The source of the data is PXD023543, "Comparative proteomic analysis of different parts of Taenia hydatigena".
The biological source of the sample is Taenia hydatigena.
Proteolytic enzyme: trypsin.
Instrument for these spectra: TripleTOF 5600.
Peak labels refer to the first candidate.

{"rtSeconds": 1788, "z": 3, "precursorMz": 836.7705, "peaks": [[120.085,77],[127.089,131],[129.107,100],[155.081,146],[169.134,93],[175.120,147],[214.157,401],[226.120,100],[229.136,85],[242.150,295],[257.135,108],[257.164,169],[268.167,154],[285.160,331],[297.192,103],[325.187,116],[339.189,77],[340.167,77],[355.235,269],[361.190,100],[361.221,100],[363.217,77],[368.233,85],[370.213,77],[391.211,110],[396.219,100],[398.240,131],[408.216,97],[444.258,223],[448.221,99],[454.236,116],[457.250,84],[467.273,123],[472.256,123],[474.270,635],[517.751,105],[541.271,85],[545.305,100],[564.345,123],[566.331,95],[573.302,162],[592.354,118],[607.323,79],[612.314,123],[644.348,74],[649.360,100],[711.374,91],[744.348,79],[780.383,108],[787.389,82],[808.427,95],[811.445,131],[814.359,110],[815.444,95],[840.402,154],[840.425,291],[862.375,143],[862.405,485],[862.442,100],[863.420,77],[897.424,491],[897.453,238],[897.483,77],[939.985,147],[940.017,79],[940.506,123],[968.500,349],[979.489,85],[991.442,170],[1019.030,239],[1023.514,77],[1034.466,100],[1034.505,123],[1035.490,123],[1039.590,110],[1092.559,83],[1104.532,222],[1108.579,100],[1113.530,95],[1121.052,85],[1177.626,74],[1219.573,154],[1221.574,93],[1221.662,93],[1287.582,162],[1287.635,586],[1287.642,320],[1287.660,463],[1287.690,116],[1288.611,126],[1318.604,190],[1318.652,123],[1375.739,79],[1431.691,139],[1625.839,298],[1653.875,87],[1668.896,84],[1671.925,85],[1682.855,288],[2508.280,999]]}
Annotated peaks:
m/z 175.120: y1 +R
m/z 474.270: y4 +IGE
m/z 840.425: y8
m/z 897.453: y9 +G
m/z 1034.505: y10 +H
m/z 517.751: y10²⁺
m/z 1287.642: y13 +PGV
m/z 1625.839: y17
m/z 1682.855: y18 +G
m/z 939.985: y20²⁺ +PV
m/z 968.500: y21²⁺ +G
m/z 1019.030: y22²⁺ +T
m/z 1092.559: y23²⁺ +F
m/z 1177.626: y25²⁺ +LG
m/z 155.081: b2 +GP
m/z 268.167: b3 +L
m/z 325.187: b4 +G
m/z 472.256: b5 +F
m/z 573.302: b6 +T
m/z 1108.579: b13
m/z 1221.662: b14 +L
m/z 1375.739: b16 +PG
m/z 1668.896: b19 +VHG
m/z 454.236: b5-H2O
m/z 612.314: b7-H2O
m/z 808.427: b9-H2O
m/z 127.089: a2
m/z 297.192: a4
m/z 444.258: a5
m/z 545.305: a6
m/z 226.120: int GPA
m/z 242.150: int AGL
m/z 391.211: int PGVH
ID: GPLGFTGPVGPAGLPGVHGPPGDIGER
Match confidence: very high
Elemental formula: C113H174N32O33; Share of listed intensity explained: 36%; Cleavages seen: 16 of 26; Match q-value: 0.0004; From protein: Collagen-like protein 2 (TcWFU_009060, A0ABR4Q536); Precursor neutral mass: 2507.290 Da; Order not shown by the fragments: G1-P2, P8-V9, P11-G13, P15-G16, P20-D23, I24-E26